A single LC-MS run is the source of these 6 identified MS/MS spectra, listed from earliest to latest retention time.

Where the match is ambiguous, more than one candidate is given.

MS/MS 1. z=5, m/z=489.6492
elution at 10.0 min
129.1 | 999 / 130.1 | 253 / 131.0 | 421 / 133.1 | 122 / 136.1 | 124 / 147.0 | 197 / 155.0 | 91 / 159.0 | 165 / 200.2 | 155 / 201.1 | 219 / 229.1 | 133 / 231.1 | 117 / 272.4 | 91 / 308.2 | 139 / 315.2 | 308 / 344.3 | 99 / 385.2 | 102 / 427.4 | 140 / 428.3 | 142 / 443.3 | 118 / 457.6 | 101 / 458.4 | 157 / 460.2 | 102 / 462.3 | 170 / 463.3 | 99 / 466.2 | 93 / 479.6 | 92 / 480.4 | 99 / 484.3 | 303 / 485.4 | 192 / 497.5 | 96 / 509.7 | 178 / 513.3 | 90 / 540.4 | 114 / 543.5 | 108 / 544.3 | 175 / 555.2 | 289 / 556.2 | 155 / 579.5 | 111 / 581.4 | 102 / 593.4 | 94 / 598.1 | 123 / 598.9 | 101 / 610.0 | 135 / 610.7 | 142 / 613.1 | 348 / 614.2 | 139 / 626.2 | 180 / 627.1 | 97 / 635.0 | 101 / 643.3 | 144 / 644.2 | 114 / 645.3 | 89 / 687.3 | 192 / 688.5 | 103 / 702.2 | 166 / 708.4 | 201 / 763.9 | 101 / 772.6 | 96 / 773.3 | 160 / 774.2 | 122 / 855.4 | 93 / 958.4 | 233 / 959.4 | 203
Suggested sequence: SADKENGVVEEEAKPSTETKPAK - 0.99
Calculated mass: 2443.2078 Da; Matched intensity: 33%; Protein's organism: Drosophila melanogaster
Assigned peaks:
129.1 | 999 y1-18 / 130.1 | 253 unknown / 131.0 | 421 a2 / 133.1 | 122 unknown / 136.1 | 124 unknown / 147.0 | 197 y1 / 155.0 | 91 unknown / 159.0 | 165 b2 / 200.2 | 155 unknown / 201.1 | 219 y2-17 / 229.1 | 133 unknown / 231.1 | 117 unknown / 272.4 | 91 unknown / 308.2 | 139 unknown / 315.2 | 308 y3 / 344.3 | 99 unknown / 385.2 | 102 unknown / 427.4 | 140 unknown / 428.3 | 142 unknown / 443.3 | 118 y4 / 457.6 | 101 unknown / 458.4 | 157 unknown / 460.2 | 102 unknown / 462.3 | 170 unknown / 463.3 | 99 unknown / 466.2 | 93 unknown / 479.6 | 92 unknown / 480.4 | 99 unknown / 484.3 | 303 unknown / 485.4 | 192 unknown / 497.5 | 96 unknown / 509.7 | 178 unknown / 513.3 | 90 unknown / 540.4 | 114 unknown / 543.5 | 108 unknown / 544.3 | 175 y5 / 555.2 | 289 unknown / 556.2 | 155 unknown / 579.5 | 111 y11^2 / 581.4 | 102 unknown / 593.4 | 94 unknown / 598.1 | 123 unknown / 598.9 | 101 unknown / 610.0 | 135 unknown / 610.7 | 142 unknown / 613.1 | 348 unknown / 614.2 | 139 unknown / 626.2 | 180 unknown / 627.1 | 97 unknown / 635.0 | 101 unknown / 643.3 | 144 unknown / 644.2 | 114 unknown / 645.3 | 89 unknown / 687.3 | 192 unknown / 688.5 | 103 unknown / 702.2 | 166 b7 / 708.4 | 201 y13^2 / 763.9 | 101 unknown / 772.6 | 96 unknown / 773.3 | 160 a8 or y14^2 / 774.2 | 122 unknown / 855.4 | 93 unknown / 958.4 | 233 y9 / 959.4 | 203 unknown

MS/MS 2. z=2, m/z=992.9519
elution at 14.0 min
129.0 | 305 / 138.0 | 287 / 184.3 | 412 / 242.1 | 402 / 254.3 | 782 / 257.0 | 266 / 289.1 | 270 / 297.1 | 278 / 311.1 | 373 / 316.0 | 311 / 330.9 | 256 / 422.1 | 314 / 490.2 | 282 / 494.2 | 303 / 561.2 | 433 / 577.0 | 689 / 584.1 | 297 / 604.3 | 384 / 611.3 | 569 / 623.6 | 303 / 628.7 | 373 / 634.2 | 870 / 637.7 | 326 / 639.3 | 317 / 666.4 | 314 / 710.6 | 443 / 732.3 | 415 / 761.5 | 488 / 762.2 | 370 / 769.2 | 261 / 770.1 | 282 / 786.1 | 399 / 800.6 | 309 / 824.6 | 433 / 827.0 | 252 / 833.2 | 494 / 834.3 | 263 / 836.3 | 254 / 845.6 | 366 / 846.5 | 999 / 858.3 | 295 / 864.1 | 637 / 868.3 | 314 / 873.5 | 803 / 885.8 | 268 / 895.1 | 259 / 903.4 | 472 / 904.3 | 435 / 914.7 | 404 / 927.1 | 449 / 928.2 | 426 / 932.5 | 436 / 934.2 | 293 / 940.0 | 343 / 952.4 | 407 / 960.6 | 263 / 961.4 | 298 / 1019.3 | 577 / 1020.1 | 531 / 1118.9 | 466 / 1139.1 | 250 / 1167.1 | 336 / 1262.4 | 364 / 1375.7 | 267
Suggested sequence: LSAYGSSGGSVDAAQGSGSGGGR - 0.99
Calculated mass: 1983.8882 Da; Matched intensity: 21%; Protein's organism: Drosophila melanogaster
Assigned peaks:
129.0 | 305 unknown / 138.0 | 287 unknown / 184.3 | 412 unknown / 242.1 | 402 unknown / 254.3 | 782 unknown / 257.0 | 266 unknown / 289.1 | 270 y3 / 297.1 | 278 unknown / 311.1 | 373 unknown / 316.0 | 311 unknown / 330.9 | 256 unknown / 422.1 | 314 unknown / 490.2 | 282 y6 / 494.2 | 303 unknown / 561.2 | 433 b6-18 / 577.0 | 689 y7 / 584.1 | 297 unknown / 604.3 | 384 unknown / 611.3 | 569 unknown / 623.6 | 303 unknown / 628.7 | 373 unknown / 634.2 | 870 y8 / 637.7 | 326 unknown / 639.3 | 317 unknown / 666.4 | 314 b7 / 710.6 | 443 unknown / 732.3 | 415 unknown / 761.5 | 488 unknown / 762.2 | 370 y9 / 769.2 | 261 unknown / 770.1 | 282 unknown / 786.1 | 399 unknown / 800.6 | 309 unknown / 824.6 | 433 unknown / 827.0 | 252 unknown / 833.2 | 494 y10 / 834.3 | 263 y10+i / 836.3 | 254 unknown / 845.6 | 366 unknown / 846.5 | 999 unknown / 858.3 | 295 unknown / 864.1 | 637 unknown / 868.3 | 314 unknown / 873.5 | 803 unknown / 885.8 | 268 unknown / 895.1 | 259 unknown / 903.4 | 472 unknown / 904.3 | 435 y11 / 914.7 | 404 unknown / 927.1 | 449 unknown / 928.2 | 426 unknown / 932.5 | 436 unknown / 934.2 | 293 unknown / 940.0 | 343 unknown / 952.4 | 407 unknown / 960.6 | 263 unknown / 961.4 | 298 unknown / 1019.3 | 577 y12 / 1020.1 | 531 unknown / 1118.9 | 466 unknown / 1139.1 | 250 unknown / 1167.1 | 336 unknown / 1262.4 | 364 y15 / 1375.7 | 267 unknown

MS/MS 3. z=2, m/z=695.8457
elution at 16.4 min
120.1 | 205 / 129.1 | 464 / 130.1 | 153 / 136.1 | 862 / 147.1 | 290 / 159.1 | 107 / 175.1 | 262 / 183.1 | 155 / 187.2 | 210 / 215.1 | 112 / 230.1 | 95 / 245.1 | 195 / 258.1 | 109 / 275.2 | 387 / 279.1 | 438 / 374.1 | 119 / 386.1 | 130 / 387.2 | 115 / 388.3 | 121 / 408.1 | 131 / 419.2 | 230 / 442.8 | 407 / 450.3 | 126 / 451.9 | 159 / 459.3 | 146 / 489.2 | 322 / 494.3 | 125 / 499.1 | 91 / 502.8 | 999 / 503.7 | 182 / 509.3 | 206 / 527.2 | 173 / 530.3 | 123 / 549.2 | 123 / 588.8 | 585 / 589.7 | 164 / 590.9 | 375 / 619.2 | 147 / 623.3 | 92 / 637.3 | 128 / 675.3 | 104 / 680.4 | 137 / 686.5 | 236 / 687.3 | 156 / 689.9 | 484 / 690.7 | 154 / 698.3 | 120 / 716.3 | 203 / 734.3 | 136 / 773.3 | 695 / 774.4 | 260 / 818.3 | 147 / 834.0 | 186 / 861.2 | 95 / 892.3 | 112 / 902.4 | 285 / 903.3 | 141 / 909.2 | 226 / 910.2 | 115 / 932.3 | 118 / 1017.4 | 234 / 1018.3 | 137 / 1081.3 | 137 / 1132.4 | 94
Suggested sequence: [Gln->pyro-Glu]-QVYDEGGEAAIKK - 0.99
Calculated mass: 1389.6776 Da; Matched intensity: 46%; Protein's organism: Drosophila melanogaster
Assigned peaks:
120.1 | 205 unknown / 129.1 | 464 y1-18 / 130.1 | 153 unknown / 136.1 | 862 immonium Y / 147.1 | 290 y1 / 159.1 | 107 unknown / 175.1 | 262 unknown / 183.1 | 155 a2 / 187.2 | 210 unknown / 215.1 | 112 unknown / 230.1 | 95 unknown / 245.1 | 195 unknown / 258.1 | 109 y2-17 / 275.2 | 387 y2 / 279.1 | 438 unknown / 374.1 | 119 b3 / 386.1 | 130 unknown / 387.2 | 115 unknown / 388.3 | 121 y3 / 408.1 | 131 unknown / 419.2 | 230 unknown / 442.8 | 407 y9-18^2 / 450.3 | 126 unknown / 451.9 | 159 y9^2 / 459.3 | 146 y4 / 489.2 | 322 b4 / 494.3 | 125 unknown / 499.1 | 91 unknown / 502.8 | 999 unknown / 503.7 | 182 unknown / 509.3 | 206 y10^2 / 527.2 | 173 unknown / 530.3 | 123 y5 / 549.2 | 123 unknown / 588.8 | 585 unknown / 589.7 | 164 unknown / 590.9 | 375 y11^2 / 619.2 | 147 unknown / 623.3 | 92 unknown / 637.3 | 128 unknown / 675.3 | 104 b6 / 680.4 | 137 unknown / 686.5 | 236 unknown / 687.3 | 156 unknown / 689.9 | 484 unknown / 690.7 | 154 unknown / 698.3 | 120 unknown / 716.3 | 203 y7 / 734.3 | 136 unknown / 773.3 | 695 y8 / 774.4 | 260 y8+i / 818.3 | 147 unknown / 834.0 | 186 unknown / 861.2 | 95 b8 / 892.3 | 112 unknown / 902.4 | 285 y9 / 903.3 | 141 y9+i / 909.2 | 226 unknown / 910.2 | 115 unknown / 932.3 | 118 b9 / 1017.4 | 234 y10 / 1018.3 | 137 y10+i / 1081.3 | 137 unknown / 1132.4 | 94 unknown

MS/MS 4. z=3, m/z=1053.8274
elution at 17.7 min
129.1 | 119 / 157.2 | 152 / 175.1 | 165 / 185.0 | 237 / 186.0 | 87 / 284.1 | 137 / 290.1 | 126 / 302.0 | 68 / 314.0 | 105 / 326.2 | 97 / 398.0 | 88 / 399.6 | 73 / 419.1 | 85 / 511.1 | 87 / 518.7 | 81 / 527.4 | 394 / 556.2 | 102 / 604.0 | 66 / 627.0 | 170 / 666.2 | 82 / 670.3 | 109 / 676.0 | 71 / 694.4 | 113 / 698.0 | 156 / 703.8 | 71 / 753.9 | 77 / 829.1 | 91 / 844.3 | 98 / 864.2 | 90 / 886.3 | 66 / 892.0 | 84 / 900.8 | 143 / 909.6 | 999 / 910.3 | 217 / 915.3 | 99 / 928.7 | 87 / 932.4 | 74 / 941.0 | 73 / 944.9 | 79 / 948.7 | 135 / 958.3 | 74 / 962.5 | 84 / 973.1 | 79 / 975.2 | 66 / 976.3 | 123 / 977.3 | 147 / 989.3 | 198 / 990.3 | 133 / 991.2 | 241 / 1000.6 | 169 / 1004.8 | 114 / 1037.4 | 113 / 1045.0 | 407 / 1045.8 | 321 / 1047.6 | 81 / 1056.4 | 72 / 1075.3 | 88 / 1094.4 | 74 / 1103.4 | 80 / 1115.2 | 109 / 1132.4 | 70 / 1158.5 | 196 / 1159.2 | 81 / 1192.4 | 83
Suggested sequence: LAETTTNISVESSSGGSEENIPASQEHTQR - 0.90
Calculated mass: 3158.4600 Da; Matched intensity: 23%; Protein's organism: Drosophila melanogaster
Assigned peaks:
129.1 | 119 unknown / 157.2 | 152 a2 or y1-18 / 175.1 | 165 y1 / 185.0 | 237 b2 / 186.0 | 87 unknown / 284.1 | 137 unknown / 290.1 | 126 unknown / 302.0 | 68 unknown / 314.0 | 105 unknown / 326.2 | 97 unknown / 398.0 | 88 unknown / 399.6 | 73 y6^2 / 419.1 | 85 unknown / 511.1 | 87 unknown / 518.7 | 81 unknown / 527.4 | 394 y9^2 / 556.2 | 102 unknown / 604.0 | 66 unknown / 627.0 | 170 unknown / 666.2 | 82 unknown / 670.3 | 109 y5 / 676.0 | 71 unknown / 694.4 | 113 unknown / 698.0 | 156 unknown / 703.8 | 71 unknown / 753.9 | 77 unknown / 829.1 | 91 unknown / 844.3 | 98 b8 / 864.2 | 90 unknown / 886.3 | 66 unknown / 892.0 | 84 unknown / 900.8 | 143 unknown / 909.6 | 999 unknown / 910.3 | 217 unknown / 915.3 | 99 unknown / 928.7 | 87 unknown / 932.4 | 74 unknown / 941.0 | 73 unknown / 944.9 | 79 unknown / 948.7 | 135 unknown / 958.3 | 74 unknown / 962.5 | 84 unknown / 973.1 | 79 unknown / 975.2 | 66 unknown / 976.3 | 123 unknown / 977.3 | 147 unknown / 989.3 | 198 unknown / 990.3 | 133 unknown / 991.2 | 241 unknown / 1000.6 | 169 unknown / 1004.8 | 114 unknown / 1037.4 | 113 unknown / 1045.0 | 407 b21-18^2 / 1045.8 | 321 unknown / 1047.6 | 81 unknown / 1056.4 | 72 y20-18^2 / 1075.3 | 88 unknown / 1094.4 | 74 unknown / 1103.4 | 80 unknown / 1115.2 | 109 y21^2 / 1132.4 | 70 unknown / 1158.5 | 196 y22^2 / 1159.2 | 81 unknown / 1192.4 | 83 unknown

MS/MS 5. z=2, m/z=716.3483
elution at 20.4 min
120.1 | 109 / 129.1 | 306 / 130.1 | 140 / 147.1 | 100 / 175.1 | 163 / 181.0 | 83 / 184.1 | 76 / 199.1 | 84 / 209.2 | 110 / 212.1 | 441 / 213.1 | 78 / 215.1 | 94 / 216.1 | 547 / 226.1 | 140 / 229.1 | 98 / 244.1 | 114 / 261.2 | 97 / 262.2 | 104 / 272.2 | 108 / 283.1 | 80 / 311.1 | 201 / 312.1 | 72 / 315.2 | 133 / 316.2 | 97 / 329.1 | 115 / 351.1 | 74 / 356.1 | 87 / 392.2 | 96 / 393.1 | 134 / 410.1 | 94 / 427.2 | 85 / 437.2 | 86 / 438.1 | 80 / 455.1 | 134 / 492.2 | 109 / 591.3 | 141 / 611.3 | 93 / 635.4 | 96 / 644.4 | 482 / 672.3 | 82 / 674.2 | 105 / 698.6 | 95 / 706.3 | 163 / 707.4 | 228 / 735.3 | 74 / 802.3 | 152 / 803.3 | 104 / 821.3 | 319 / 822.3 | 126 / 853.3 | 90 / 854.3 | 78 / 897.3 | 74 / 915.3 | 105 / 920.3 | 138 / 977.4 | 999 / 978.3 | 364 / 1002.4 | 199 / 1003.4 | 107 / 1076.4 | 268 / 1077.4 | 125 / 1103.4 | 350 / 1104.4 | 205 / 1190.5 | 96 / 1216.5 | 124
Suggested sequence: GSPNVGVDDVVMSR - 0.99
Calculated mass: 1430.6824 Da; Matched intensity: 44%; Protein's organism: Drosophila melanogaster
Assigned peaks:
120.1 | 109 unknown / 129.1 | 306 unknown / 130.1 | 140 unknown / 147.1 | 100 unknown / 175.1 | 163 y1 / 181.0 | 83 unknown / 184.1 | 76 unknown / 199.1 | 84 unknown / 209.2 | 110 unknown / 212.1 | 441 unknown / 213.1 | 78 unknown / 215.1 | 94 unknown / 216.1 | 547 unknown / 226.1 | 140 unknown / 229.1 | 98 unknown / 244.1 | 114 y2-18 / 261.2 | 97 unknown / 262.2 | 104 y2 / 272.2 | 108 unknown / 283.1 | 80 unknown / 311.1 | 201 unknown / 312.1 | 72 unknown / 315.2 | 133 unknown / 316.2 | 97 unknown / 329.1 | 115 unknown / 351.1 | 74 unknown / 356.1 | 87 b4 / 392.2 | 96 unknown / 393.1 | 134 y3 / 410.1 | 94 unknown / 427.2 | 85 a5 / 437.2 | 86 b5-18 / 438.1 | 80 unknown / 455.1 | 134 b5 / 492.2 | 109 y4 / 591.3 | 141 y5 / 611.3 | 93 b7 / 635.4 | 96 unknown / 644.4 | 482 y12^2 / 672.3 | 82 unknown / 674.2 | 105 unknown / 698.6 | 95 unknown / 706.3 | 163 y6 / 707.4 | 228 precursor-18^2 / 735.3 | 74 unknown / 802.3 | 152 unknown / 803.3 | 104 unknown / 821.3 | 319 y7 / 822.3 | 126 y7+i / 853.3 | 90 unknown / 854.3 | 78 unknown / 897.3 | 74 unknown / 915.3 | 105 unknown / 920.3 | 138 y8 / 977.4 | 999 y9 / 978.3 | 364 y9+i / 1002.4 | 199 unknown / 1003.4 | 107 unknown / 1076.4 | 268 y10 / 1077.4 | 125 y10+i / 1103.4 | 350 unknown / 1104.4 | 205 unknown / 1190.5 | 96 y11 / 1216.5 | 124 unknown

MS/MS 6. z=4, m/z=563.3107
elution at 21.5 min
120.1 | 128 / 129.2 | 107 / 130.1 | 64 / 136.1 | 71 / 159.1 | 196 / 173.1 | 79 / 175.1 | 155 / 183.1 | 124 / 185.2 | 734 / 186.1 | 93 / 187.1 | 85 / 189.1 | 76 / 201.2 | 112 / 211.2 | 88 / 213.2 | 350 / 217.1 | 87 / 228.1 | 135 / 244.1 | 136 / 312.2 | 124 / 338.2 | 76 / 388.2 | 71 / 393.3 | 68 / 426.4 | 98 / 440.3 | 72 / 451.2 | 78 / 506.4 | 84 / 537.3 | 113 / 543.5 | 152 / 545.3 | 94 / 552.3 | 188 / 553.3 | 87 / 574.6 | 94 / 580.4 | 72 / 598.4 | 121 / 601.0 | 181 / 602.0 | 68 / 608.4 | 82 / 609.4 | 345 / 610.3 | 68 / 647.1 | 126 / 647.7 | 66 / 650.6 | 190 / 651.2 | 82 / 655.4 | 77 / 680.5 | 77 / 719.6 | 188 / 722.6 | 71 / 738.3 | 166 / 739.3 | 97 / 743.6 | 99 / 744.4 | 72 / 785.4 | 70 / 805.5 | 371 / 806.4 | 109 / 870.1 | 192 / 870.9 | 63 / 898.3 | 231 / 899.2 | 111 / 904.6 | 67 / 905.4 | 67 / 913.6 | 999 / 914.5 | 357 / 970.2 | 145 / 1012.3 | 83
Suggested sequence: VIVISEGDELTKDAQHALRR - 0.90
Calculated mass: 2249.2128 Da; Matched intensity: 42%; Protein's organism: Drosophila melanogaster
Assigned peaks:
120.1 | 128 unknown / 129.2 | 107 unknown / 130.1 | 64 unknown / 136.1 | 71 unknown / 159.1 | 196 unknown / 173.1 | 79 unknown / 175.1 | 155 y1 / 183.1 | 124 unknown / 185.2 | 734 a2 / 186.1 | 93 unknown / 187.1 | 85 unknown / 189.1 | 76 unknown / 201.2 | 112 unknown / 211.2 | 88 unknown / 213.2 | 350 b2 / 217.1 | 87 unknown / 228.1 | 135 unknown / 244.1 | 136 unknown / 312.2 | 124 b3 / 338.2 | 76 unknown / 388.2 | 71 unknown / 393.3 | 68 unknown / 426.4 | 98 y3-18 or y7^2 / 440.3 | 72 unknown / 451.2 | 78 unknown / 506.4 | 84 unknown / 537.3 | 113 unknown / 543.5 | 152 unknown / 545.3 | 94 unknown / 552.3 | 188 unknown / 553.3 | 87 unknown / 574.6 | 94 unknown / 580.4 | 72 y15^3 / 598.4 | 121 y10^2 / 601.0 | 181 unknown / 602.0 | 68 unknown / 608.4 | 82 unknown / 609.4 | 345 y16^3 / 610.3 | 68 unknown / 647.1 | 126 unknown / 647.7 | 66 unknown / 650.6 | 190 unknown / 651.2 | 82 unknown / 655.4 | 77 unknown / 680.5 | 77 unknown / 719.6 | 188 y12^2 / 722.6 | 71 unknown / 738.3 | 166 unknown / 739.3 | 97 unknown / 743.6 | 99 unknown / 744.4 | 72 unknown / 785.4 | 70 a8 / 805.5 | 371 y14^2 / 806.4 | 109 unknown / 870.1 | 192 y15^2 / 870.9 | 63 unknown / 898.3 | 231 unknown / 899.2 | 111 unknown / 904.6 | 67 unknown / 905.4 | 67 unknown / 913.6 | 999 y16^2 / 914.5 | 357 unknown / 970.2 | 145 y17^2 / 1012.3 | 83 unknown

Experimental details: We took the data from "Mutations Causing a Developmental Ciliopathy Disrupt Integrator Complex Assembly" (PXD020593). Species listed for the study: Drosophila melanogaster and Homo sapiens. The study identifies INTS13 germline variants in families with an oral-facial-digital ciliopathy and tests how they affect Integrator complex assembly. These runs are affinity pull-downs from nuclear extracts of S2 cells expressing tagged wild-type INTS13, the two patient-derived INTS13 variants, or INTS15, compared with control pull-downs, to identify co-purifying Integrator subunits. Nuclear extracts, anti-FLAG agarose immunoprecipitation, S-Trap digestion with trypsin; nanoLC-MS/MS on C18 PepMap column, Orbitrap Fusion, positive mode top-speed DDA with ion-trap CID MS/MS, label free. Sample conditions: strain: S2. Cleaved with trypsin. The mass spectrometer was Orbitrap Fusion. Expect fragment mass errors of up to 0.5 m/z.